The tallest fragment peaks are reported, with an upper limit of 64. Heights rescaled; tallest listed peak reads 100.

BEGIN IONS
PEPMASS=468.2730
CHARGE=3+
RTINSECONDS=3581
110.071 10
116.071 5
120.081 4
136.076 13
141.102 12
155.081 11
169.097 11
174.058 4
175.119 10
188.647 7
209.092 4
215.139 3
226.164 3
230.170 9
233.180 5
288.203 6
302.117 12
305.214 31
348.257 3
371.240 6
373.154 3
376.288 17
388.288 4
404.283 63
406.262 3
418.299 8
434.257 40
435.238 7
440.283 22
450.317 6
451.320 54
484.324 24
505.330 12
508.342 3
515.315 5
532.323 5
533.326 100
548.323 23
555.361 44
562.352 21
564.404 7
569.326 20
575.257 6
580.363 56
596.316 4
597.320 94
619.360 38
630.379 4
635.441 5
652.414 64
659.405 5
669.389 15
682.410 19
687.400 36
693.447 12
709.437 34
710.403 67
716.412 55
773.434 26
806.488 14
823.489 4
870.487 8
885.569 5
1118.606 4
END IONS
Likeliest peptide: [+304.2071]-VEPGPALM[+15.9949]LR 0.99
PTMs: a TMTpro tag on the N-terminus and oxidation on M8 | Molecular formula: C56[13C]7H108N14[15N]2O17S | Taxon: Rattus norvegicus | Precursor neutral mass: 1401.797 Da
Peak annotations: y1 at 175.119, y2 at 288.203, whole tag at 305.214, y3-CH4SO at 371.240, a1 at 376.288, b1 at 404.283, y3 at 435.238, y4-CH4SO at 484.324, a2 at 505.330, b2-H2O at 515.315, b2 at 533.326, y4 at 548.323, y5-CH4SO at 555.361, y5 at 619.360, b3 at 630.379, y6-CH4SO at 652.414, a4 at 659.405, b4-H2O at 669.389, b4 at 687.400, y7-CH4SO at 709.437, y6 at 716.412, y7 at 773.434, y8-CH4SO at 806.488, y8 at 870.487

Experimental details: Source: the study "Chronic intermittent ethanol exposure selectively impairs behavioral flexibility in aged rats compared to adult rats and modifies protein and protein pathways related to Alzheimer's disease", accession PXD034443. organism=Rattus norvegicus. Sample details: material: hippocampus; time: aged (70 weeks old at start); tmt mix: ethanol gavage and water gavage rats; fraction: 1. The digestion used trypsin. Acquired on Q Exactive HF.